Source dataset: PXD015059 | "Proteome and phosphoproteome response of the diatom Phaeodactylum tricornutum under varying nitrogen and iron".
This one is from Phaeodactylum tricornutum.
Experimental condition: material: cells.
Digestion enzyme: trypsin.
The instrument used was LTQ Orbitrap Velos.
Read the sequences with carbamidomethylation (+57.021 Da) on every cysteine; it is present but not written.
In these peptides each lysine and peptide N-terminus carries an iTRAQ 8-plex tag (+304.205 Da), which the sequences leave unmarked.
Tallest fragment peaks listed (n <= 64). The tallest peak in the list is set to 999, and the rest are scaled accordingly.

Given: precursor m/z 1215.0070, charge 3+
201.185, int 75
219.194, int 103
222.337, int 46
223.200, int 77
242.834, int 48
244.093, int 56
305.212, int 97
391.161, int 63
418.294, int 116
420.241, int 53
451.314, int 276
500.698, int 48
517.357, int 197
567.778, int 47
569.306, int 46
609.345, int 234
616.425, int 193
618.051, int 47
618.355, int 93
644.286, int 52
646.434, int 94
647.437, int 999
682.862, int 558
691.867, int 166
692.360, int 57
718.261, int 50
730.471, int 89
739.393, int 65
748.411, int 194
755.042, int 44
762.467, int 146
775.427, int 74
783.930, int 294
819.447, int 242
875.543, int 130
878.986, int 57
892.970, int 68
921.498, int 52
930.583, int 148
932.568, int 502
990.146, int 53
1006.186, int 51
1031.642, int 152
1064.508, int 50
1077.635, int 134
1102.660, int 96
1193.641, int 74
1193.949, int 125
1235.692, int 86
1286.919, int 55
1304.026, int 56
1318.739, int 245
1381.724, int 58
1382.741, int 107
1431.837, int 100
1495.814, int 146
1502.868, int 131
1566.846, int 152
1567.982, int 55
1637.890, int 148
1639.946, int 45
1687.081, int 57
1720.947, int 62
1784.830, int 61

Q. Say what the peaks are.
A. 451.314 [y(1)] | 647.437 [y(3)] | 762.467 [y(4)] | 875.543 [y(5)] | 932.568 [y(6)] | 1031.642 [y(7)] | 1102.660 [y(8)] | 1318.739 [y(10)] | 1431.837 [y(11)] | 1502.868 [y(12)] | 418.294 [b(1)] | 517.357 [b(2)] | 616.425 [b(3)] | 730.471 [b(4)] | 930.583 [b(6)] | 1077.635 [b(7)] | 1235.692 [b(9)] | 1382.741 [b(10)] | 1495.814 [b(11)] | 1566.846 [b(12)] | 1637.890 [b(13)] | 921.498 [y(16)-NH3²⁺] | 1720.947 [b(14)-CH4SO] | 244.093 [internal-GEG] | 391.161 [internal-FGEG] | 305.212 [whole tag]

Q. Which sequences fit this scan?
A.
1) LVVNSLM[Oxidation]GTM[Oxidation]LAAFGEGLALSEAVGLDPVK	99%

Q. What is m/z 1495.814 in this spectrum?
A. m/z 1495.814, ion b(11), the first 11 residues (LVVNSLMGTML), charge 1+.

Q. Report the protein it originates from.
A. Oxidoreductase (PHATRDRAFT_17487, B7FPF9), residues 184 to 213.

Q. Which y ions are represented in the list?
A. y1, y3, y4, y5, y6, y7, y8, y10, y11 and y12.

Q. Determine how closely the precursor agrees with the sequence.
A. Taking 1215.0031 as the calculated m/z, the error equals +3.2 ppm.